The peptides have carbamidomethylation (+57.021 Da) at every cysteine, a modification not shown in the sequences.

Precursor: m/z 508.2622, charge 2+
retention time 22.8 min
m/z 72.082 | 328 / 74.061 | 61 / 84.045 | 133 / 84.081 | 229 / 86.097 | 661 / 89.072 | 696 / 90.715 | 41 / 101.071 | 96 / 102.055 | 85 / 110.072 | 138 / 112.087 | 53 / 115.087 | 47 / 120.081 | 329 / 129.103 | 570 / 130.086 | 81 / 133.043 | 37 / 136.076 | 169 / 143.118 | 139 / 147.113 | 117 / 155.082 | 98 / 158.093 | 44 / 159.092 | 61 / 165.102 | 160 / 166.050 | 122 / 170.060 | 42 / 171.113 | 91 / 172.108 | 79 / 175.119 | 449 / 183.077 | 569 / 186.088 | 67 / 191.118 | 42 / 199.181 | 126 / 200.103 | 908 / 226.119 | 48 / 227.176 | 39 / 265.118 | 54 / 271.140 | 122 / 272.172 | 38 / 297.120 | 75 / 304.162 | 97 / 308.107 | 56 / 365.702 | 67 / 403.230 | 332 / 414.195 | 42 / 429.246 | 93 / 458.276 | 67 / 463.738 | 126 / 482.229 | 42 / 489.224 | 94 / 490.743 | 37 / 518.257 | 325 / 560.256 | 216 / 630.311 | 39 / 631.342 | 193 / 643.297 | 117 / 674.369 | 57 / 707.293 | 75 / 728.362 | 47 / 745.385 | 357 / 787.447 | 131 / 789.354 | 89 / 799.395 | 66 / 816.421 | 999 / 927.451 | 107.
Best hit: AQANLDVER [very strong, 99%]
Chemical formula: C41H70N14O16 | Monoisotopic mass: 1014.5094 Da | Precursor error: +0.4 ppm | Cleavages seen: 7 of 8 | Stretches of unproven order: A1-Q2
Annotation: 72.08 (immonium V); 84.05 (immonium E-H2O); 86.10 (immonium L/I); 101.07 (immonium Q); 102.06 (immonium E); 112.09 (immonium R-NH3); 158.09 (y(1)-NH3); 172.11 (a(2)); 175.12 (y(1)); 183.08 (b(2)-NH3); 186.09 (int AN); 200.10 (b(2)); 271.14 (b(3)); 304.16 (y(2)); 403.23 (y(3)); 463.74 (y(8)-H2O(2+)); 518.26 (y(4)); 631.34 (y(5)); 728.36 (y(6)-NH3); 745.39 (y(6)); 799.40 (y(7)-NH3); 816.42 (y(7)); 927.45 (y(8)-NH3)

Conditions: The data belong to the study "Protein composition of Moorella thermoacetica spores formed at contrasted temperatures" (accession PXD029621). Origin (species): Moorella thermoacetica ATCC 39073. Spores lysed by bead beating, proteins given a short SDS-PAGE migration and in-gel trypsin digestion; nanoLC C18 75-min gradient on a Q Exactive Plus, data-dependent HCD, label-free spectral counting. Sample conditions: strain: ATCC 39073; material: spores; treatment: sporulation at 55 °C; medium: meat liver agar; extract: total spore protein extract. Proteins were digested with trypsin. Spectra from Exactive Plus, fragmentation method HCD.